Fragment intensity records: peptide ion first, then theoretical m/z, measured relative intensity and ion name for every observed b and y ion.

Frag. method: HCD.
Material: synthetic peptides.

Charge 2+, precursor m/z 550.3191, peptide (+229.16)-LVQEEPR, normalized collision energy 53
  175.119 : 86 <y1>
  272.172 : 100 <y2>
  343.254 : 74 <b1>
  401.214 : 3 <y3>
  442.323 : 48 <b2>
  530.257 : 1 <y4>
  570.381 : 25 <b3>
  699.424 : 6 <b4>
  757.384 : 1 <y6>

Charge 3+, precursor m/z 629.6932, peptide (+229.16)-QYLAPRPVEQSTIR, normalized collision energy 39
  175.119 : 100 <y1>
  288.203 : 11 <y2>
  358.229 : 38 <b1>
  465.256 : 5 <y8 2+>
  476.283 : 8 <y4>
  479.787 : 23 <b6 2+>
  521.292 : 49 <b2>
  577.848 : 5 <b8 2+>
  591.833 : 5 <y10 2+>
  604.341 : 21 <y5>
  627.352 : 8 <y11 2+>
  634.376 : 53 <b3>
  642.369 : 34 <b9 2+>
  683.894 : 12 <y12 2+>
  705.413 : 45 <b4>
  706.398 : 35 <b10 2+>
  733.384 : 14 <y6>
  749.914 : 14 <b11 2+>
  765.425 : 19 <y13 2+>
  800.438 : 19 <b12 2+>
  832.452 : 6 <y7>
  856.980 : 12 <b13 2+>
  929.505 : 52 <y8>

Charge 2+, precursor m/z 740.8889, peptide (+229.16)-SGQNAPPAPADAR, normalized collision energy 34
  175.119 : 8 <y1>
  246.156 : 100 <y2>
  317.202 : 5 <b1>
  361.183 : 2 <y3>
  374.224 : 3 <b2>
  502.282 : 6 <b3>
  529.273 : 7 <y5>
  616.325 : 13 <b4>
  687.362 : 36 <b5>
  697.363 : 3 <y7>
  784.415 : 3 <b6>
  794.416 : 23 <y8>
  865.453 : 4 <y9>
  952.505 : 8 <b8>
  979.496 : 2 <y10>
  1164.576 : 2 <y12>
  1235.622 : 16 <b11>
  1306.659 : 1 <b12>

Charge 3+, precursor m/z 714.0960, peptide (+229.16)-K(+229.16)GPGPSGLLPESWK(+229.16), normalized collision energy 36
  294.218 : 2 <b1 2+>
  322.728 : 4 <b2 2+>
  371.255 : 1 <b3 2+>
  376.276 : 20 <y1>
  399.766 : 9 <b4 2+>
  438.245 : 16 <y5 2+>
  448.292 : 1 <b5 2+>
  491.808 : 11 <b6 2+>
  494.787 : 3 <y6 2+>
  520.319 : 58 <b7 2+>
  562.355 : 19 <y2>
  576.861 : 97 <b8 2+>
  587.428 : 9 <b1>
  633.403 : 65 <b9 2+>
  644.450 : 4 <b2>
  649.387 : 35 <y3>
  681.929 : 1 <b10 2+>
  746.450 : 5 <b11 2+>
  777.430 : 1 <y13 2+>
  778.430 : 15 <y4>
  789.966 : 3 <b12 2+>
  798.524 : 3 <b4>
  875.482 : 100 <y5>
  982.609 : 2 <b6>
  988.567 : 10 <y6>
  1039.630 : 7 <b7>
  1101.651 : 1 <y7>
  1152.714 : 16 <b8>
  1158.672 : 3 <y8>
  1245.704 : 2 <y9>
  1265.798 : 14 <b9>
  1342.757 : 2 <y10>
  1399.778 : 1 <y11>
  1496.831 : 1 <y12>
  1553.853 : 2 <y13>

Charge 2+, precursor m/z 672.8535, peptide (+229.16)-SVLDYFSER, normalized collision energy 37
  175.119 : 38 <y1>
  304.162 : 3 <y2>
  317.202 : 19 <b1>
  391.194 : 4 <y3>
  416.271 : 18 <b2>
  529.355 : 13 <b3>
  538.262 : 5 <y4>
  644.382 : 100 <b4>
  701.325 : 84 <y5>
  807.445 : 35 <b5>
  816.352 : 9 <y6>
  929.436 : 10 <y7>
  954.513 : 11 <b6>
  1028.505 : 9 <y8>
  1041.545 : 6 <b7>
  1170.588 : 10 <b8>

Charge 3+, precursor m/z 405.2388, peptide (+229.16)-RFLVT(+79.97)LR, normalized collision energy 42
  175.119 : 100 <y1>
  193.639 : 52 <b1 2+>
  267.173 : 18 <b2 2+>
  288.203 : 31 <y2>
  323.716 : 29 <b3 2+>
  373.250 : 26 <b4 2+>
  386.271 : 9 <b1>
  533.340 : 4 <b2>
  646.424 : 8 <b3>
  745.492 : 2 <b4>

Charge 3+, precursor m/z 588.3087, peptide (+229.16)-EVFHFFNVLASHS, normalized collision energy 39
  243.109 : 24 <y2>
  330.141 : 13 <y3>
  359.213 : 11 <b1>
  371.708 : 69 <b4 2+>
  401.178 : 11 <y4>
  445.242 : 23 <b5 2+>
  458.281 : 35 <b2>
  514.262 : 10 <y5>
  518.776 : 12 <b6 2+>
  575.798 : 57 <b7 2+>
  605.350 : 100 <b3>
  613.330 : 3 <y6>
  625.332 : 28 <b8 2+>
  681.874 : 3 <b9 2+>
  727.373 : 3 <y7>
  742.409 : 26 <b4>
  874.442 : 5 <y8>

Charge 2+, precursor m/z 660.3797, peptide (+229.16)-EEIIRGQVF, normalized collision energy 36
  166.086 : 16 <y1>
  265.155 : 11 <y2>
  359.213 : 27 <b1>
  360.214 : 4 <y6 2+>
  435.766 : 25 <b5 2+>
  464.277 : 10 <b6 2+>
  488.255 : 51 <b2>
  528.306 : 40 <b7 2+>
  577.840 : 20 <b8 2+>
  601.339 : 100 <b3>
  606.336 : 8 <y5>
  714.424 : 69 <b4>
  719.420 : 11 <y6>
  832.504 : 26 <y7>
  927.546 : 13 <b6>
  961.547 : 32 <y8>
  1055.605 : 4 <b7>

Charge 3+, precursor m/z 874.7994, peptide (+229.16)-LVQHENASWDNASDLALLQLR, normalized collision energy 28
  175.119 : 11 <y1>
  288.203 : 13 <y2>
  343.254 : 8 <b1>
  354.224 : 10 <b4 2+>
  416.262 : 21 <y3>
  418.745 : 41 <b5 2+>
  475.766 : 83 <b6 2+>
  511.285 : 100 <b7 2+>
  529.346 : 37 <y4>
  554.801 : 67 <b8 2+>
  570.381 : 21 <b3>
  642.430 : 26 <y5>
  647.841 : 11 <b9 2+>
  705.354 : 78 <b10 2+>
  707.440 : 23 <b4>
  713.467 : 43 <y6>
  762.376 : 61 <b11 2+>
  797.894 : 90 <b12 2+>
  826.551 : 40 <y7>
  836.483 : 15 <b5>
  841.410 : 12 <b13 2+>
  898.924 : 54 <b14 2+>
  941.578 : 30 <y8>
  955.466 : 26 <b15 2+>
  990.984 : 39 <b16 2+>
  1021.563 : 10 <b7>
  1028.610 : 84 <y9>
  1047.526 : 13 <b17 2+>
  1099.647 : 37 <y10>
  1108.595 : 14 <b8>
  1213.690 : 41 <y11>
  1328.717 : 53 <y12>
  1514.796 : 21 <y13>
  1601.828 : 14 <y14>

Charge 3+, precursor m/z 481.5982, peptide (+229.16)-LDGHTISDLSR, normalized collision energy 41
  175.119 : 32 <y1>
  262.151 : 6 <y2>
  326.684 : 23 <b4 2+>
  343.254 : 18 <b1>
  375.235 : 48 <y3>
  377.208 : 12 <b5 2+>
  458.281 : 60 <b2>
  490.262 : 9 <y4>
  515.303 : 100 <b3>
  577.294 : 44 <y5>
  652.362 : 10 <b4>
  690.378 : 22 <y6>
  791.426 : 16 <y7>